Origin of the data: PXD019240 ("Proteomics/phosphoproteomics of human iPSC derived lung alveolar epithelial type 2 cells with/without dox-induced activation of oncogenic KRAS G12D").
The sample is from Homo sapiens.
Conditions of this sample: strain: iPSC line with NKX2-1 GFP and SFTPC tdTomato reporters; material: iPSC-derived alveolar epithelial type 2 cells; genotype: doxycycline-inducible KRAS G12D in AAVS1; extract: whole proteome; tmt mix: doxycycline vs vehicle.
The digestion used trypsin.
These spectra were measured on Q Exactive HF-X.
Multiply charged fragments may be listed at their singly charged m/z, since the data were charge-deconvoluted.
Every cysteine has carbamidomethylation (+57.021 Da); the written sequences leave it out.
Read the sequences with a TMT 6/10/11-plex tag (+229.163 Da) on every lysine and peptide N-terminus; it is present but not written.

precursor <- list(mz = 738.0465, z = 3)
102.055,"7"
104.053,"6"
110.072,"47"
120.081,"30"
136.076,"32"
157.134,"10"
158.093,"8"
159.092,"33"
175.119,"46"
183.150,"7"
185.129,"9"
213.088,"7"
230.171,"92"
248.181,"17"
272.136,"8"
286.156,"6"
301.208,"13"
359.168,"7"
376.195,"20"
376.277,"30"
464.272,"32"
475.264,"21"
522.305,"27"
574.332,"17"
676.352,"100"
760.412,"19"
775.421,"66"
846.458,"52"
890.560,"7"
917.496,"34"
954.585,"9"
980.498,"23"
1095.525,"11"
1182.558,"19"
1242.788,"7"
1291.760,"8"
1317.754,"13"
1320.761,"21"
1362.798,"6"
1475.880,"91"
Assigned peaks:
mz,ion
136.076,imm. Y
157.134,internal AL-CO
158.093,y1-NH3
159.092,imm. W
175.119,y1
185.129,internal AL
213.088,internal PD
230.171,whole tag
272.136,y2-NH3
286.156,internal WV
301.208,b1
359.168,y3-NH3
376.195,y3
464.272,b2
475.264,y4
574.332,y5
676.352,b4
760.412,y6
775.421,b5
846.458,b6
917.496,b7
980.498,y8
1095.525,y9
1182.558,y10
Candidate sequences:
  AYPDVAALSDGYWVVSNR 99%
Calculated monoisotopic mass: 2211.1163 Da
Mass error: +0.6 ppm
Explained intensity: 67%
Backbone bonds with an ion: 14 of 17
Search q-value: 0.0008
Organism: Homo sapiens
Measured neutral mass: 2211.118 Da
Stretches of unproven order: P3-D4, G11-Y12, S16-N17